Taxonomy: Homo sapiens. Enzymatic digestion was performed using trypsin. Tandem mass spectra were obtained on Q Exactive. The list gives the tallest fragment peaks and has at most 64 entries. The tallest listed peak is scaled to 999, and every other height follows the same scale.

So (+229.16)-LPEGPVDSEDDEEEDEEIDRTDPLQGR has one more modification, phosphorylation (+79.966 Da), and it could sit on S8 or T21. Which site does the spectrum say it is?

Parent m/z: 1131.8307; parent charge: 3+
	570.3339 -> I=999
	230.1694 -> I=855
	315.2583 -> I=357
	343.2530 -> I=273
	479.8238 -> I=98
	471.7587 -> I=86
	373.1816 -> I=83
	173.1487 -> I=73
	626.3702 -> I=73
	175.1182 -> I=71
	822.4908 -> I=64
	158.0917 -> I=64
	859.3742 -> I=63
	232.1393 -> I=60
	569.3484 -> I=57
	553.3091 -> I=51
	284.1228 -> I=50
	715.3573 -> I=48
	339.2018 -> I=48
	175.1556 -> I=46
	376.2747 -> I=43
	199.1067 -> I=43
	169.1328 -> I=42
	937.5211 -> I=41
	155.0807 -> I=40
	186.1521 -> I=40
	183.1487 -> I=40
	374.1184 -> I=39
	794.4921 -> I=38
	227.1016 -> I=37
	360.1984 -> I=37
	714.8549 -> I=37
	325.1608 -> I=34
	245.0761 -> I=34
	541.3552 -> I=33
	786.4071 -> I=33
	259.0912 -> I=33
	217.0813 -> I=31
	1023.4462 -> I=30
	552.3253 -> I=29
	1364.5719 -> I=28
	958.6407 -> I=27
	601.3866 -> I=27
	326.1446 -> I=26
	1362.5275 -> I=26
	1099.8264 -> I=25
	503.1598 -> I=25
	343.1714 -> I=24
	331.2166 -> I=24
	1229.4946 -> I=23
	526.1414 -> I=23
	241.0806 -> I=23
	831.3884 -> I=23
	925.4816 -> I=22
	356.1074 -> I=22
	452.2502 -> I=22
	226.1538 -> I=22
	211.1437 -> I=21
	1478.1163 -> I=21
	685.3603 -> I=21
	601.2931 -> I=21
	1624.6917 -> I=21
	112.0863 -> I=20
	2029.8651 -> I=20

A modification at S8 accounts for y8++ at 471.7587, y12++ at 714.8549 and y7 at 786.4071, whereas one at T21 does not. The site is S8: (+229.16)-LPEGPVDS(+79.97)EDDEEEDEEIDRTDPLQGR.

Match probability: 99%
Explained peaks:
| m/z | ion |
|---|---|
| 112.0863 | imm. R-NH3 |
| 155.0807 | int GP |
| 158.0917 | y1-NH3 |
| 175.1182 | y1 |
| 183.1487 | int PL-CO |
| 199.1067 | int PE-CO |
| 211.1437 | int PL |
| 217.0813 | int TD |
| 227.1016 | int PE |
| 230.1694 | tag ion |
| 232.1393 | y2 |
| 241.0806 | int EE-H2O |
| 245.0761 | int ED |
| 259.0912 | int EE |
| 284.1228 | int PEG |
| 315.2583 | a1 |
| 339.2018 | int PLQ |
| 343.1714 | y3-NH3 |
| 343.2530 | b1 |
| 356.1074 | int DEE-H2O |
| 360.1984 | y3 |
| 373.1816 | int DRT |
| 374.1184 | int DEE |
| 471.7587 | y8++ |
| 503.1598 | int DEEE |
| 541.3552 | a3 |
| 553.3091 | y5-NH3 |
| 569.3484 | b3 |
| 570.3339 | y5 |
| 626.3702 | b4 |
| 685.3603 | y6 |
| 714.8549 | y12++ |
| 715.3573 | y12++ iso1 |
| 786.4071 | y7 |
| 794.4921 | a6 |
| 822.4908 | b6 |
| 925.4816 | y8-NH3 |
| 937.5211 | b7 |
| 1023.4462 | y17++ |